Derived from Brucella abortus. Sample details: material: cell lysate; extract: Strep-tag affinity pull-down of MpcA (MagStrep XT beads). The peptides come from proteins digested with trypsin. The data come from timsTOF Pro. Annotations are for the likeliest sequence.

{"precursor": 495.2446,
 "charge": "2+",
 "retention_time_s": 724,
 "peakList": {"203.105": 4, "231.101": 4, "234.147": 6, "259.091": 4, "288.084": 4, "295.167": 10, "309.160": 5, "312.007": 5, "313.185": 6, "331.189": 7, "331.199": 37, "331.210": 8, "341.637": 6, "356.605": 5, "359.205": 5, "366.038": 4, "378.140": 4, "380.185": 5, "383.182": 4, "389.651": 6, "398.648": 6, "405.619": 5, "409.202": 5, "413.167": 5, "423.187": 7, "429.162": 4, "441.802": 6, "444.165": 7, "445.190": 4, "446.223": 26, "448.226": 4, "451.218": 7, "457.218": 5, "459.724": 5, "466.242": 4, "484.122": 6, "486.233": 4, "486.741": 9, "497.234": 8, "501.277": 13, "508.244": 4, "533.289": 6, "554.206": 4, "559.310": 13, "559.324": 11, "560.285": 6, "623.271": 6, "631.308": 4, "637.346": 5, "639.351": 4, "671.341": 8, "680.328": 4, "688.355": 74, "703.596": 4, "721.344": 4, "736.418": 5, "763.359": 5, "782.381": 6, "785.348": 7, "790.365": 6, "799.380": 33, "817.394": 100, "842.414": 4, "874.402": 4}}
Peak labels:
  234.147 y2
  331.199 y3
  446.223 y4
  559.310 y5
  688.355 y6
  817.394 y7
  409.202 y7^2+
  459.724 y8^2+
  313.185 y3-H2O
  799.380 y7-H2O
  451.218 y8-NH3^2+
  413.167 b4-H2O
  486.233 p-H2O^2+
  259.091 int(EE)
Best candidate: ATEELDPSK (0.99)
Mods: none
Calculated mass: 988.4713 Da
Precursor mass error: +3.4 ppm
Matched intensity: 54%
Bond coverage: 7 of 8
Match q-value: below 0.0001
Order taken from the database: S8-K9